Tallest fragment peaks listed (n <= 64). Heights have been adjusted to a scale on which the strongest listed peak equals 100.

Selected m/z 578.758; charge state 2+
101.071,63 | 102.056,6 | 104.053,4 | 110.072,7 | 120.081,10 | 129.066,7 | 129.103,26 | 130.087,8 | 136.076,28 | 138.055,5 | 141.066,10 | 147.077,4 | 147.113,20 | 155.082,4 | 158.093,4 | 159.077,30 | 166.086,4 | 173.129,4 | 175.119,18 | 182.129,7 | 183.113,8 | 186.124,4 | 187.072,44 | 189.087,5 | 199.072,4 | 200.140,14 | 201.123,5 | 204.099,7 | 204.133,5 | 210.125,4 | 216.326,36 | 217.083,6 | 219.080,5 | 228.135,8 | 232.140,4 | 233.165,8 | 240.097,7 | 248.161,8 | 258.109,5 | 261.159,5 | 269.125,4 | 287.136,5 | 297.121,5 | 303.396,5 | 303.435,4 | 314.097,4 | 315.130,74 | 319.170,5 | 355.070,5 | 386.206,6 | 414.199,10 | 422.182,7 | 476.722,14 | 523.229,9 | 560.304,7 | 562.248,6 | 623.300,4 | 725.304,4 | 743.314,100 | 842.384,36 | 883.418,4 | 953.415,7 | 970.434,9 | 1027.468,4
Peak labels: y1 +R (175.119) | y2 +G (232.140) | y3 +S (319.170) | y4 +C (422.182) | y5 +T (523.229) | y7 +YG (743.314) | y8 +V (842.384) | y9 +Q (970.434) | b2 +GE (187.072) | b3 +Q (315.130) | b4 +V (414.199) | y1-17 (158.093) | y7-18 (725.304) | y9-17 (953.415) | y9-18(2+) (476.722) | b3-18 (297.121) | a2 (159.077) | a3 (287.136) | a4 (386.206) | int. QV-28 (200.140) | int. QV (228.135) | int. EQ-18 (240.097) | int. EQ (258.109) | Q immonium (101.071) | E immonium (102.056) | Y immonium (136.076)
Peptide: GEQVYGTCSGR
Confidence in the match: almost certain, 99%
Close rivals: none
Intensity explained: 65%; Bond coverage: 8 of 10; Observed mass: 1155.501 Da; Residues whose order the peaks leave open: G1-E2, Y5-G6

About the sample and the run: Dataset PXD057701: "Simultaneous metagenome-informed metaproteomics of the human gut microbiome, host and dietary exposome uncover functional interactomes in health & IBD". The study's record names Homo sapiens and Mus musculus. The protease used was trypsin. Fragmentation type: HCD.